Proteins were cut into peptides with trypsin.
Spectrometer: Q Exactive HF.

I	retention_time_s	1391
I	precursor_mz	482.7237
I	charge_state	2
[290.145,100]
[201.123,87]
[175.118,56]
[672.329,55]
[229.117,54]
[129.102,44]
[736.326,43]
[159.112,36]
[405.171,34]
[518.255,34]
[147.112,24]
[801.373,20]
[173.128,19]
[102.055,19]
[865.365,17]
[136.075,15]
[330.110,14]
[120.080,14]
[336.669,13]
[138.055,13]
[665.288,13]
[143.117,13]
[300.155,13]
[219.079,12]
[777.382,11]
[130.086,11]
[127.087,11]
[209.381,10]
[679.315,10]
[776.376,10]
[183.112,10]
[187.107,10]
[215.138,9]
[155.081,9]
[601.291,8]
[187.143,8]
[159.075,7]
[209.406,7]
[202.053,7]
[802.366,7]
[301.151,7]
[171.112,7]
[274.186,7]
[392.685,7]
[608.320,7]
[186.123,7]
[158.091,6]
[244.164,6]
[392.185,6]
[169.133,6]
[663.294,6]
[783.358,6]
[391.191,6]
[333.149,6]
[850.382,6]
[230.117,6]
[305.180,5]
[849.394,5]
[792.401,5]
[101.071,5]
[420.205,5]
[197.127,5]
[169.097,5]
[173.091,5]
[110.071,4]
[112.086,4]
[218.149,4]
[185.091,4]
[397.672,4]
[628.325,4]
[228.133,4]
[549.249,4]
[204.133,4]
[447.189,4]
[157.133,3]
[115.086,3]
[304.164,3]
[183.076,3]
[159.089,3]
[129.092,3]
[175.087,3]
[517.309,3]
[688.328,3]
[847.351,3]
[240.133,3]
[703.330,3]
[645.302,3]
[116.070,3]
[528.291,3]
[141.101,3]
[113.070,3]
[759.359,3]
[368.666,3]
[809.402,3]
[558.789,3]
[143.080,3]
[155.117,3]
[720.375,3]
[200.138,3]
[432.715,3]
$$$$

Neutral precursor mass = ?
Neutral mass: 963.433 Da; formula: (m/z − 1.00728) × 2.

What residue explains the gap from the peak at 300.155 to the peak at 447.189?
They sit 147.034 apart, and that matches methionine (M) with oxidation (residue mass 147.035).

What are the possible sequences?
VEAM[+15.9949]LN[+0.9840]DR
Match probability: 99%

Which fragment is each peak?
102.055 immonium E; 112.086 immonium R-NH3; 158.091 y1-NH3+; 175.118 y1+; 201.123 a2+; 219.079 int AM[+15.9949]; 229.117 b2+; 290.145 y2+; 300.155 b3+; 301.151 y5-CH4SO++; 333.149 y5++; 336.669 y6-CH4SO++; 368.666 y6++; 405.171 y3+; 447.189 b4+; 518.255 y4+; 601.291 y5-CH4SO+; 665.288 y5+; 672.329 y6-CH4SO+; 736.326 y6+; 801.373 y7-CH4SO+; 847.351 y7-H2O+; 865.365 y7+

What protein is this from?
Amyloid beta precursor like protein 2 (APLP2, Q06481), residues 460 to 467; the same sequence is also encoded elsewhere (other genes: 1).

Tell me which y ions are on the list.
y1, y2, y3, y4, y5, y6 and y7.

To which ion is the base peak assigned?
The ion y2+ accounts for m/z 290.145: the last 2 residues (DR), charge 1+.